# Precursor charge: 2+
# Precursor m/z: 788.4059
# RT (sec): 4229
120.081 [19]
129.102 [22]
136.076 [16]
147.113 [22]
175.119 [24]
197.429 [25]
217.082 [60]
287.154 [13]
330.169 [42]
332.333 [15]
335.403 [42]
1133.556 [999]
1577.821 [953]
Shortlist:
- SEILSAMLQEEGIR - very likely
Mods: none | Calculated mass: 1574.7974 Da | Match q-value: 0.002 | Source protein: Protein translocase subunit SecA (CHLRE_12g517900v5, A0A2K3D3X9) | Taxon: Chlamydomonas reinhardtii
Identified fragments: 175.119 y1, 217.082 b2, 330.169 b3, 1133.556 y10

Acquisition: Species sampled: Chlamydomonas reinhardtii. The sample: material: cells, membrane-enriched pellet; treatment: control (UV-B blocked); time: 16 h; medium: High Salt Medium. Proteolysis was carried out with trypsin. Instrument of acquisition: Q Exactive HF.